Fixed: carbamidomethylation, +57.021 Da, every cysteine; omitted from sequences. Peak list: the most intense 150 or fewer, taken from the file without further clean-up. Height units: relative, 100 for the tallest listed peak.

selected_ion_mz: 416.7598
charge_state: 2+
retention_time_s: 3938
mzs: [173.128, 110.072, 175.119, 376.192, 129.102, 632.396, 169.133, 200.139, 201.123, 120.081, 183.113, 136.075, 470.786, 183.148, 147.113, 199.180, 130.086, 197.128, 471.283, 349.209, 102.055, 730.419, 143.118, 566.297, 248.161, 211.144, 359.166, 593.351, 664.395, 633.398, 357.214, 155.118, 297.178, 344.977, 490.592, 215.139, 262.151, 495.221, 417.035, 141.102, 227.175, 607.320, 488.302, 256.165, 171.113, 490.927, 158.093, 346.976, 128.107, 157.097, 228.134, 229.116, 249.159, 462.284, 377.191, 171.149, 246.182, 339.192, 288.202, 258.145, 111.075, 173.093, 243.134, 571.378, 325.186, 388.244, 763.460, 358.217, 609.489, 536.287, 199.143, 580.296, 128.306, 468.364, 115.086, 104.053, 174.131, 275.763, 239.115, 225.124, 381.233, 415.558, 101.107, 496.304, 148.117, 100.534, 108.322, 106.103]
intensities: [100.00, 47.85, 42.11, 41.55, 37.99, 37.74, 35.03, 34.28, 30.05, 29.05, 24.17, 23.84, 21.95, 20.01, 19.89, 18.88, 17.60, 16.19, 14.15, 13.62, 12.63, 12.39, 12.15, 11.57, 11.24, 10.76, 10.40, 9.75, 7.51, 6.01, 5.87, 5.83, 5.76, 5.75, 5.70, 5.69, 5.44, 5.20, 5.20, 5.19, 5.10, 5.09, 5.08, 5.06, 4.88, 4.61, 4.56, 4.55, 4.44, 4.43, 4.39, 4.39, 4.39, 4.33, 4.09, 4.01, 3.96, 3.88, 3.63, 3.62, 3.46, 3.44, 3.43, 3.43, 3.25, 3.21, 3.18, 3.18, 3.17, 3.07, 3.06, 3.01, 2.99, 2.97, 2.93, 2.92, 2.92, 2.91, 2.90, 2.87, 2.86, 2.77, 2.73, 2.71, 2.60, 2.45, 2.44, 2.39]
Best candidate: SLGLLTTK (very high, 99%)
Calculated mass: 831.5066 Da; Mass error: -1.8 ppm; Matched intensity: 32%; Bonds covered: 5 of 7; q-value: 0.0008
Marked peaks: 101.107 -> imm(K) | 129.102 -> y1-H2O+ | 130.086 -> y1-NH3+ | 147.113 -> y1+ | 148.117 -> y1+ M+1 | 173.128 -> a2+ | 174.131 -> a2+ M+1 | 183.113 -> b2-H2O+ | 201.123 -> b2+ | 248.161 -> y2+ | 258.145 -> b3+ | 349.209 -> y3+ | 632.396 -> y6+ | 633.398 -> y6+ M+1

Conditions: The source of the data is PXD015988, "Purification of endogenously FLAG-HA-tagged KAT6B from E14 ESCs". Sample: Mus musculus. Experimental condition: strain: E14 embryonic stem cells; material: nuclear extract; genotype: endogenous N-terminal FLAG-HA-tagged Kat6b; treatment: FLAG affinity purification, bait KAT6B; extract: anti-FLAG pull-down eluate, in-gel trypsin digest. Proteins were subjected to digestion with trypsin. Fragmentation by HCD; spectra measured on Orbitrap Fusion Lumos.